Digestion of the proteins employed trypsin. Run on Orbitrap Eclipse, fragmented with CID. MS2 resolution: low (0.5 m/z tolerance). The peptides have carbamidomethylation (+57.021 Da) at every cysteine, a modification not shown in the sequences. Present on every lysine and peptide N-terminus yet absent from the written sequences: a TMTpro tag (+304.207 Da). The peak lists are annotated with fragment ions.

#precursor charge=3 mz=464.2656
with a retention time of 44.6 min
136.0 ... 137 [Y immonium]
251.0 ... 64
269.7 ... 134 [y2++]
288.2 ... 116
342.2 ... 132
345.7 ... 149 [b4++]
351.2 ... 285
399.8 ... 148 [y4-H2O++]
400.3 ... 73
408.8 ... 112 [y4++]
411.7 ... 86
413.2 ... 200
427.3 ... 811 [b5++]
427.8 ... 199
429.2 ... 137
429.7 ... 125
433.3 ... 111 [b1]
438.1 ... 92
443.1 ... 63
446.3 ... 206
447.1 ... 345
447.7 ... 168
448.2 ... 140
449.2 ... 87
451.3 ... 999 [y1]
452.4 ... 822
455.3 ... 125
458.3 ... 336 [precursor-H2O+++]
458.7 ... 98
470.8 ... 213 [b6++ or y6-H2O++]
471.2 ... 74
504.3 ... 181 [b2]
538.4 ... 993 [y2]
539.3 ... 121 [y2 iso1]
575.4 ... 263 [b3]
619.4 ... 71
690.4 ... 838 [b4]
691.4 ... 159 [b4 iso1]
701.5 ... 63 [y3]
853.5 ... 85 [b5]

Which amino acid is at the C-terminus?
It is lysine (K).

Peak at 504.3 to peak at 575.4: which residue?
The gap equals 71.1 and corresponds to alanine (A), which has a residue mass of 71.0.

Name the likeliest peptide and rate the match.
QAADYSK
Posterior probability: 0.99
Also possible: nothing close